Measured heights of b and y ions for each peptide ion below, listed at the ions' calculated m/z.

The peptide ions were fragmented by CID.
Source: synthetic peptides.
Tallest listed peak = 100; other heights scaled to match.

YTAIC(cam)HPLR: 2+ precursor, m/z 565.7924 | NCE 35
mass: 175.12 h: 24.00 assignment: y1
mass: 261.66 h: 8.00 assignment: y4²⁺
mass: 265.12 h: 18.01 assignment: b2
mass: 288.20 h: 14.00 assignment: y2
mass: 336.16 h: 14.00 assignment: b3
mass: 341.68 h: 12.00 assignment: y5²⁺
mass: 373.67 h: 4.00 assignment: b6²⁺
mass: 385.26 h: 77.98 assignment: y3
mass: 398.22 h: 14.00 assignment: y6²⁺
mass: 422.19 h: 14.00 assignment: b7²⁺
mass: 433.74 h: 87.99 assignment: y7²⁺
mass: 449.24 h: 20.00 assignment: b4
mass: 478.74 h: 26.00 assignment: b8²⁺
mass: 484.26 h: 52.00 assignment: y8²⁺
mass: 522.31 h: 77.98 assignment: y4
mass: 609.27 h: 6.00 assignment: b5
mass: 682.35 h: 100.00 assignment: y5
mass: 746.33 h: 43.99 assignment: b6
mass: 795.43 h: 39.99 assignment: y6
mass: 843.38 h: 4.00 assignment: b7
mass: 866.47 h: 50.00 assignment: y7
mass: 956.47 h: 36.01 assignment: b8
mass: 967.51 h: 6.00 assignment: y8

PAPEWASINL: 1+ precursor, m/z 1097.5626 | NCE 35
mass: 395.19 h: 14.12 assignment: b4
mass: 517.30 h: 1.18 assignment: y5
mass: 581.27 h: 31.76 assignment: b5
mass: 652.31 h: 79.98 assignment: b6
mass: 703.38 h: 12.94 assignment: y6
mass: 739.34 h: 22.35 assignment: b7
mass: 852.43 h: 47.07 assignment: b8
mass: 929.47 h: 100.00 assignment: y8
mass: 966.47 h: 55.27 assignment: b9
mass: 1000.51 h: 4.71 assignment: y9

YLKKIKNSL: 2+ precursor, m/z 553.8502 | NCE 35
mass: 219.13 h: 7.45 assignment: y2
mass: 277.15 h: 19.15 assignment: b2
mass: 333.18 h: 7.45 assignment: y3
mass: 351.73 h: 1.06 assignment: y6²⁺
mass: 387.77 h: 9.58 assignment: b6²⁺
mass: 405.25 h: 7.45 assignment: b3
mass: 415.78 h: 95.75 assignment: y7²⁺
mass: 444.79 h: 22.34 assignment: b7²⁺
mass: 461.27 h: 37.23 assignment: y4
mass: 472.32 h: 28.74 assignment: y8²⁺
mass: 488.30 h: 68.07 assignment: b8²⁺
mass: 533.34 h: 14.89 assignment: b4
mass: 574.36 h: 47.88 assignment: y5
mass: 646.43 h: 31.91 assignment: b5
mass: 702.45 h: 94.68 assignment: y6
mass: 774.52 h: 18.09 assignment: b6
mass: 830.55 h: 100.00 assignment: y7
mass: 888.57 h: 4.25 assignment: b7
mass: 943.63 h: 4.25 assignment: y8

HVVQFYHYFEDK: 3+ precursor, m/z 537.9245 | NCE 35
mass: 237.13 h: 18.01 assignment: b2
mass: 262.14 h: 27.00 assignment: y2
mass: 336.20 h: 3.00 assignment: b3
mass: 391.18 h: 1.00 assignment: y3
mass: 419.69 h: 12.00 assignment: y6²⁺
mass: 456.23 h: 30.00 assignment: b7²⁺
mass: 464.26 h: 6.00 assignment: b4
mass: 501.22 h: 6.00 assignment: y7²⁺
mass: 574.76 h: 4.00 assignment: y8²⁺
mass: 611.33 h: 30.00 assignment: b5
mass: 638.79 h: 6.00 assignment: y9²⁺
mass: 675.82 h: 100.00 assignment: b10²⁺
mass: 688.32 h: 83.01 assignment: y10²⁺
mass: 701.31 h: 23.00 assignment: y5
mass: 733.33 h: 46.00 assignment: b11²⁺
mass: 737.85 h: 37.01 assignment: y11²⁺
mass: 774.39 h: 18.01 assignment: b6
mass: 838.37 h: 16.00 assignment: y6
mass: 911.45 h: 4.00 assignment: b7
mass: 1001.44 h: 3.00 assignment: y7
mass: 1148.50 h: 6.00 assignment: y8

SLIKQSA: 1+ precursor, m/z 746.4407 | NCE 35
mass: 305.15 h: 3.00 assignment: y3
mass: 314.21 h: 25.00 assignment: b3
mass: 433.24 h: 32.01 assignment: y4
mass: 442.30 h: 23.00 assignment: b4
mass: 546.32 h: 17.00 assignment: y5
mass: 570.36 h: 100.00 assignment: b5
mass: 657.39 h: 48.00 assignment: b6

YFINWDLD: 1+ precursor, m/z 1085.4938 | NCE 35
mass: 311.14 h: 3.16 assignment: b2
mass: 424.22 h: 5.26 assignment: b3
mass: 538.27 h: 11.58 assignment: b4
mass: 548.24 h: 6.32 assignment: y4
mass: 662.28 h: 26.32 assignment: y5
mass: 724.35 h: 35.79 assignment: b5
mass: 775.36 h: 10.53 assignment: y6
mass: 839.37 h: 73.68 assignment: b6
mass: 922.43 h: 2.11 assignment: y7
mass: 952.46 h: 100.00 assignment: b7

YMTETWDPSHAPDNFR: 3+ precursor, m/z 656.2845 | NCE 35
mass: 295.11 h: 8.00 assignment: b2
mass: 396.16 h: 2.00 assignment: b3
mass: 428.71 h: 2.00 assignment: y7²⁺
mass: 436.23 h: 1.00 assignment: y3
mass: 520.75 h: 20.00 assignment: y9²⁺
mass: 525.20 h: 3.00 assignment: b4
mass: 578.26 h: 8.00 assignment: y10²⁺
mass: 626.25 h: 2.00 assignment: b5
mass: 648.31 h: 17.00 assignment: y5
mass: 671.30 h: 12.00 assignment: y11²⁺
mass: 719.35 h: 3.00 assignment: y6
mass: 721.83 h: 18.99 assignment: y12²⁺
mass: 786.35 h: 14.00 assignment: y13²⁺
mass: 836.87 h: 100.00 assignment: y14²⁺
mass: 902.39 h: 5.00 assignment: y15²⁺
mass: 927.36 h: 4.00 assignment: b7

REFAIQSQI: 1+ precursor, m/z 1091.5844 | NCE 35
mass: 347.19 h: 2.00 assignment: y3
mass: 433.22 h: 11.00 assignment: b3
mass: 475.25 h: 4.00 assignment: y4
mass: 504.26 h: 18.99 assignment: b4
mass: 588.34 h: 2.00 assignment: y5
mass: 617.34 h: 33.01 assignment: b5
mass: 659.37 h: 2.00 assignment: y6
mass: 745.40 h: 35.01 assignment: b6
mass: 806.44 h: 7.00 assignment: y7
mass: 832.43 h: 64.99 assignment: b7
mass: 935.48 h: 3.00 assignment: y8
mass: 960.49 h: 100.00 assignment: b8

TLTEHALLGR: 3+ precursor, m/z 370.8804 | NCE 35
mass: 215.14 h: 11.00 assignment: b2
mass: 232.14 h: 2.00 assignment: y2
mass: 333.71 h: 4.00 assignment: y6²⁺
mass: 345.22 h: 7.00 assignment: y3
mass: 398.23 h: 2.00 assignment: y7²⁺
mass: 440.25 h: 2.00 assignment: b8²⁺
mass: 448.75 h: 100.00 assignment: y8²⁺
mass: 458.31 h: 2.00 assignment: y4
mass: 505.29 h: 4.00 assignment: y9²⁺
mass: 529.35 h: 2.00 assignment: y5